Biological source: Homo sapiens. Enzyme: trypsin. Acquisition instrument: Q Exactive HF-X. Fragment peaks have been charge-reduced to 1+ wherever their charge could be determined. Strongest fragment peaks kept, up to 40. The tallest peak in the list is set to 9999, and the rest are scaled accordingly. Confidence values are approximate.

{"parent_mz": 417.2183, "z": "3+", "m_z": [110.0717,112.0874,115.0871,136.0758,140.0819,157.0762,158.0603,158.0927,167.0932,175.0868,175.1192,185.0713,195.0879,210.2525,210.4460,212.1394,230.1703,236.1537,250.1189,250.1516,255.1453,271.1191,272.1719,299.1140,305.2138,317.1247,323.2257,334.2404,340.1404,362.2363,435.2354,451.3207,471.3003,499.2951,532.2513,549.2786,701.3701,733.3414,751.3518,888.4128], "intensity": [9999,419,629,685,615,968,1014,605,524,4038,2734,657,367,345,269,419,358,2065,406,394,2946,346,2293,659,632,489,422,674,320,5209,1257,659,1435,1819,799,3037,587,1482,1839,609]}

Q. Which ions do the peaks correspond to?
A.
175.12,y1
272.17,y2
435.24,y3
549.28,y4
751.35,y5
888.41,y6
362.24,b1
499.30,b2
250.15,b2++
701.37,b3
158.09,y1-NH3
255.15,y2-NH3
532.25,y4-NH3
334.24,a1
471.30,a2
317.12,internal-W(+15.99)N
340.14,internal-HW(+15.99)
110.07,imm(H)
112.09,imm(R-NH3)
136.08,imm(Y)
305.21,intact tag

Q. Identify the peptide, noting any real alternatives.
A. (+304.21)-GHW(+15.99)NYPR
How sure: 0.90

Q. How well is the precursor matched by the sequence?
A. Using the theoretical m/z of 417.2181, one obtains an error of +0.5 ppm.

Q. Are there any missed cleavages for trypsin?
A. No missed sites.

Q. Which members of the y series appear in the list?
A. y1, y2, y3, y4, y5 and y6.

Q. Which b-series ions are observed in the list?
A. b1, b2 and b3.